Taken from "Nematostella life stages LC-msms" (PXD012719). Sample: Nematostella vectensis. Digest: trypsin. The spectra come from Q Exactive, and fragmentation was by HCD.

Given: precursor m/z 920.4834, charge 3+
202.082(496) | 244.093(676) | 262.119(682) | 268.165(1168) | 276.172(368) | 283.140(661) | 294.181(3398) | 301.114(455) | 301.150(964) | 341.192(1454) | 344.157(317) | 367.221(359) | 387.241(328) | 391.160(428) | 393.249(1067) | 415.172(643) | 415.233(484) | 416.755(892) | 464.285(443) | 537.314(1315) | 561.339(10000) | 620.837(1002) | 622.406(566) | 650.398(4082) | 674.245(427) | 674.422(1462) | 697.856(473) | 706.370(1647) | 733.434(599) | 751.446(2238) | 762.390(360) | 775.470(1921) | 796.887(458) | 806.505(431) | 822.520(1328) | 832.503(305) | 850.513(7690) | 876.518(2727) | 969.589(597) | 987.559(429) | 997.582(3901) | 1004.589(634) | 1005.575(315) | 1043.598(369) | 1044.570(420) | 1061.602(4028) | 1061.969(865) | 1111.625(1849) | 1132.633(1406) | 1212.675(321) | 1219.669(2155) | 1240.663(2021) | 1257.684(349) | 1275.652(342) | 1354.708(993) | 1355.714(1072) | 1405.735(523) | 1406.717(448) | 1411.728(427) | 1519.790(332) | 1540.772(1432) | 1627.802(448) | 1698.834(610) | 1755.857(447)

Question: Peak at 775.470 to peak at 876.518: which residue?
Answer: With a residue mass of 101.048, threonine (T) matches the gap of 101.048.

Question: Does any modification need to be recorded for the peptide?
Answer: Yes, it bears acetylation on the N-terminus.

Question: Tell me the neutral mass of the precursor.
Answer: 2758.428 Da = 3 × (m/z − 1.00728).

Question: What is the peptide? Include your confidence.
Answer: (ac)-AARPVITVFNENGESAGQTTLPAVFK, 99%

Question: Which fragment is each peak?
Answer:
294.181,y2
393.249,y3
464.285,y4
561.339,y5
674.422,y6
775.470,y7
876.518,y8
1061.602,y10
1132.633,y11
1219.669,y12
1405.735,y14
341.192,b3
537.314,b5
650.398,b6
751.446,b7
850.513,b8
997.582,b9
1111.625,b10
1240.663,b11
620.837,b11(2+)
1354.708,b12
1411.728,b13
706.370,b13(2+)
1540.772,b14
1627.802,b15
1698.834,b16
1755.857,b17
276.172,y2-H2O
987.559,y9-NH3
1044.570,y10-NH3
733.434,b7-H2O
367.221,b7-H2O(2+)
832.503,b8-H2O
416.755,b8-H2O(2+)
697.856,b13-NH3(2+)
622.406,a6
822.520,a8
969.589,a9
1212.675,a11
244.093,internal-NE
262.119,internal-FN
268.165,internal-PAV
301.114,internal-ENG
344.157,internal-SAGQ
391.160,internal-FNE
415.233,internal-PAVF
1355.714,b12 isotope

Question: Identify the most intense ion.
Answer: m/z 561.339 represents y5, namely the last 5 residues (PAVFK), charge 1+.